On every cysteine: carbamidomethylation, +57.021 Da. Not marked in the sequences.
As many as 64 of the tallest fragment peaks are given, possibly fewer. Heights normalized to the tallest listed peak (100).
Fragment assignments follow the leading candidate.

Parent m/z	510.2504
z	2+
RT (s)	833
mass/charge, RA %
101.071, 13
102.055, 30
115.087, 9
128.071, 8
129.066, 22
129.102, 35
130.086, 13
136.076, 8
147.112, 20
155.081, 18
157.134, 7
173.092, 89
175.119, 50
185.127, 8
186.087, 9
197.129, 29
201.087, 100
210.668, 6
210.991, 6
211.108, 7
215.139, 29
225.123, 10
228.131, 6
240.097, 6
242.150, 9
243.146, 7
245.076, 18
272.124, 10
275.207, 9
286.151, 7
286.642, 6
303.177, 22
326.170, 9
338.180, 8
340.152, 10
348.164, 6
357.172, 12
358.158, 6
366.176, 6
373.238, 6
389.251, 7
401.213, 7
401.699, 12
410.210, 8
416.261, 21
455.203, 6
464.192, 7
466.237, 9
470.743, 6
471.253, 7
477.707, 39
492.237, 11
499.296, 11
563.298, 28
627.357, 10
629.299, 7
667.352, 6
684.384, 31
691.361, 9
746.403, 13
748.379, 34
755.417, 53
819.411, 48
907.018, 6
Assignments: {"y1": 175.12, "y2": 303.18, "y3": 416.26, "y4": 563.30, "y5": 691.36, "y6": 748.38, "y7": 819.41, "y7^2+": 410.21, "b2": 201.09, "b3": 272.12, "y2-NH3": 286.15, "y4-CH4SO": 499.30, "y5-CH4SO": 627.36, "y6-NH3^2+": 366.18, "y7-CH4SO": 755.42, "y7-NH3^2+": 401.70, "a2": 173.09, "internal-AG": 129.07, "internal-GQ": 186.09, "internal-LQ": 242.15, "imm(Q)": 101.07, "imm(E)": 102.06}
Interpretation: AEAGQM[+15.9949]LQR [0.99]
Mods: oxidation on M6
Calculated monoisotopic mass: 1018.4866 Da
Error: -0.3 ppm
Share of listed intensity explained: 55%
Bond coverage: 7 of 8
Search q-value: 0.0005
Order taken from the database: A1-E2

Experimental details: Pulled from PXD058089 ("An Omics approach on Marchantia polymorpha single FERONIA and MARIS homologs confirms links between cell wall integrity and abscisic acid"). Species: Marchantia polymorpha. Experimental condition: run type: fraction series; material: thallus with rhizoids; pooled conditions: Tak-1, Tak-2, Mpfer-1, Mpmri-1; extract: strong cation exchange fractionation; fraction: SCX fraction 5. Digestion of the proteins employed trypsin. Recorded with HCD fragmentation (instrument: Q Exactive Plus).